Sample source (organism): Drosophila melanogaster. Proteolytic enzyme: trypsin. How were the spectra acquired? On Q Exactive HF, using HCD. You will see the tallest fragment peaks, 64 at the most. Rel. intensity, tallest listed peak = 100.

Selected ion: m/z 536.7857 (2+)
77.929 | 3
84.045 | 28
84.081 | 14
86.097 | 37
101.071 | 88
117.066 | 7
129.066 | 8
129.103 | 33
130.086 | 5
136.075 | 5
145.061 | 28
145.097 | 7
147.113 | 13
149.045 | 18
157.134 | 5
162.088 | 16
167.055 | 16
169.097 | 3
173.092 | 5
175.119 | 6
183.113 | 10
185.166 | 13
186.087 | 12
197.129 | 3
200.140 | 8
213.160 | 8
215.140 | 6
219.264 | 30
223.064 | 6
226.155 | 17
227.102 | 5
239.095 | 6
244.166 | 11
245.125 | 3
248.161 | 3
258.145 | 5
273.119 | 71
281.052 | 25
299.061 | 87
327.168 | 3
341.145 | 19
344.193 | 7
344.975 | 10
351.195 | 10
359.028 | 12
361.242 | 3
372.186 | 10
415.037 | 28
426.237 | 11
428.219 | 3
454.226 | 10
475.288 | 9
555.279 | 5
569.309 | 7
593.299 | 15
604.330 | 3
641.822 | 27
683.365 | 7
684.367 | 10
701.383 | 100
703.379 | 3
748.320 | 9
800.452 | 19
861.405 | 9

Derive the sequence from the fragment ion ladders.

Charge 2+ and m/z 536.7857 put the neutral mass of the precursor at 1071.557 Da.

y ions: C-terminus first, starting mass water plus a proton (19.018):
y1 147.113: +128.095 = K
y2 248.161: +101.048 = T
y3 361.242: +113.081 = L/I
y4 475.288: +114.046 = N
y5 604.330: +129.042 = E
y6 701.383: +97.053 = P
y7 800.452: +99.069 = V
Remaining mass between the last y ion and MH+: 272.11 = unidentified residues

b series, N-terminal end first, starting from the mass of a proton (1.007):
b2 145.061: +144.054 = a gap, perhaps G + S
b3 273.119: +128.058 = Q
b4 372.186: +99.067 = V

The steps fix <gap 144.054>QVPENLTK, where a mass stands for residues that they leave open. Read L as L or I.

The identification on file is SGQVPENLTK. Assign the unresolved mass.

SG accounts for the 144.054 gap (calc. 144.053).
Whole peptide: calculated 1071.556 Da, measured 1071.557.

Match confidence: 99%
Peak assignments: 147.113 -> y1, 248.161 -> y2, 361.242 -> y3, 475.288 -> y4, 604.330 -> y5, 701.383 -> y6, 351.195 -> y6 2+, 800.452 -> y7, 145.061 -> b2, 273.119 -> b3, 372.186 -> b4, 129.103 -> y1-H2O, 130.086 -> y1-NH3, 683.365 -> y6-H2O, 117.066 -> a2, 245.125 -> a3, 344.193 -> a4, 341.145 -> int PEN, 454.226 -> int QVPE, 555.279 -> int PENLT, 84.045 -> immonium E-H2O, 84.081 -> immonium K-NH3, 86.097 -> immonium L/I, 101.071 -> immonium Q